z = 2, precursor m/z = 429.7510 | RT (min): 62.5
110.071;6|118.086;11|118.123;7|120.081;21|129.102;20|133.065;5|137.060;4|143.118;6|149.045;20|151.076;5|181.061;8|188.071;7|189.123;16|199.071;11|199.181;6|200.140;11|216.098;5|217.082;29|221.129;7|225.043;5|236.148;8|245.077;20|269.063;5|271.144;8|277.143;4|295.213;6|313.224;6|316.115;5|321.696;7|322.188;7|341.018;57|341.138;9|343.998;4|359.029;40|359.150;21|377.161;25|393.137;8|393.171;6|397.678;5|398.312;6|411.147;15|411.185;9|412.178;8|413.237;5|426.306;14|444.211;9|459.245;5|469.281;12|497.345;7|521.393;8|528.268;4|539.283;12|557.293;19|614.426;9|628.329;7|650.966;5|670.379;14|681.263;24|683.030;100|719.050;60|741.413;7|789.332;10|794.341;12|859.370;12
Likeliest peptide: DEAKLIAV
Est. probability: 0.99
PTMs: none
Intensity explained: 17%
Protein: Cytoskeleton-associated protein 5 (CKAP5, Q14008)
Position in protein: 182-189
Organism: Homo sapiens
Measured neutral mass: 857.487 Da
Stretches of unproven order: D1-E2
Explained peaks:
  118.086 y1
  189.123 y2
  217.082 a2
  245.077 b2
  316.115 b3
  444.211 b4
  539.283 b5-H2O
  557.293 b5
  614.426 y6
  670.379 b6
  741.413 b7

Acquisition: Species: Homo sapiens. These peptides were analyzed without prior protease digestion. The spectra were recorded on Orbitrap Ascend.